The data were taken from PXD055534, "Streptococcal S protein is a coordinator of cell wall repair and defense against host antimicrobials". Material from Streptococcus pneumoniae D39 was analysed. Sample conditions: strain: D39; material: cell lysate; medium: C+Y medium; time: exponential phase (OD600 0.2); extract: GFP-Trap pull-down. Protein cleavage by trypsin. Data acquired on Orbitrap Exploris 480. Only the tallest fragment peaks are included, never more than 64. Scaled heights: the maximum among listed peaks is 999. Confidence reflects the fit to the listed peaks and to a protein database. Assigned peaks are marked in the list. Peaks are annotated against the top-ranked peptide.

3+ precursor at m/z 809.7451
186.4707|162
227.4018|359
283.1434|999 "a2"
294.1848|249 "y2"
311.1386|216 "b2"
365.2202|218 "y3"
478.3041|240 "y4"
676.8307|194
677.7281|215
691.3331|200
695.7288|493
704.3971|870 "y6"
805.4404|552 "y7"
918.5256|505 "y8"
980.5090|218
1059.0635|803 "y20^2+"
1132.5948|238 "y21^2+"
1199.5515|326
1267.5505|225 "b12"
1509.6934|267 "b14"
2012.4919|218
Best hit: YFGTDGVRGEANLELTPELAFK
Posterior probability: 0.90
Error: +0.7 ppm | Intensity explained: 69% | Cleavages seen: 9 of 21 | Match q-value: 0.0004 | Residues the ladder does not order: G3-N12, L13-E14, P17-E18, F21-K22